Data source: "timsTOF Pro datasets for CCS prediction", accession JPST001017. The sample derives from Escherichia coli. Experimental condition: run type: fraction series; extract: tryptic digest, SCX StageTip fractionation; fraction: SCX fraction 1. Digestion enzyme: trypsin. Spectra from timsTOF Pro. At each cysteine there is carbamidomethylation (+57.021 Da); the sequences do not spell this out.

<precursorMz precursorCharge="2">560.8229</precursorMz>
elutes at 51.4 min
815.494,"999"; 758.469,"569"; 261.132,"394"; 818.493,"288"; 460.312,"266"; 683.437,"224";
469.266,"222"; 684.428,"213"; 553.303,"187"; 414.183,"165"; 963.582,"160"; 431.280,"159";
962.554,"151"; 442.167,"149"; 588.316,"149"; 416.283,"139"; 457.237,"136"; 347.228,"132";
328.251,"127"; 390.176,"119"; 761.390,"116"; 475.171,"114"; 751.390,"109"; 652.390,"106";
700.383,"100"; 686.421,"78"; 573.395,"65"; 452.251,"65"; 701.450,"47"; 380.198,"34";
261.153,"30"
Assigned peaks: y3 347.228; int. FGGQ 390.176; y4 460.312; y5 573.395; y6-H2O 683.437; y6-NH3 684.428; y6 701.450; y7 758.469; y8 815.494; y9 962.554
Candidate: ASFGGQIITVK
Probability correct: 99%
Modifications: none
Molecular formula: C51H85N13O15
Calculated mass: 1119.6288 Da
Error: +2.2 ppm
Explained intensity: 48%
Backbone bonds with an ion: 7 of 10
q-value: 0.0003
Organism: Escherichia coli
Neutral mass: 1119.631 Da
Stretches of unproven order: A1-S2, T9-K11